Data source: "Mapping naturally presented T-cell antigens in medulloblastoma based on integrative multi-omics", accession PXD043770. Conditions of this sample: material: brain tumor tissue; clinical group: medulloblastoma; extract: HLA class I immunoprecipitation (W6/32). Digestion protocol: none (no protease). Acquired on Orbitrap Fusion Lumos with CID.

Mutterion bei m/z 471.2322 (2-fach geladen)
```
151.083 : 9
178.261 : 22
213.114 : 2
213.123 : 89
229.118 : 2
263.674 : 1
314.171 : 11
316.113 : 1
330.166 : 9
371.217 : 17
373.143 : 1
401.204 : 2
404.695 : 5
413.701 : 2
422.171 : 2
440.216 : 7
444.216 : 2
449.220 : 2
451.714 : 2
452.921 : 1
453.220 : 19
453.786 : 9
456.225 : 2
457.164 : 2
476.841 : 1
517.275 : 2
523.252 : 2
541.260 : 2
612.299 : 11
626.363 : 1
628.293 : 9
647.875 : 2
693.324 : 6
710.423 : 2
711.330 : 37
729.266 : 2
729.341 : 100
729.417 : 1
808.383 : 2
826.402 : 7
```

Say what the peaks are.
| m/z | ion |
|---|---|
| 213.123 | y2 |
| 314.171 | y3 |
| 401.204 | y4 |
| 612.299 | y6 |
| 229.118 | b2 |
| 330.166 | b3 |
| 541.260 | b5 |
| 628.293 | b6 |
| 729.341 | b7 |
| 523.252 | b5-H2O |
| 711.330 | b7-H2O |
| 808.383 | b8-H2O |

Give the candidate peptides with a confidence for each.
VETPNSTPP, probability 0.95

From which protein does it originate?
Septin-9 (SEPTIN9, Q9UHD8), residues 36 to 44.

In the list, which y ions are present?
y2, y3, y4 and y6.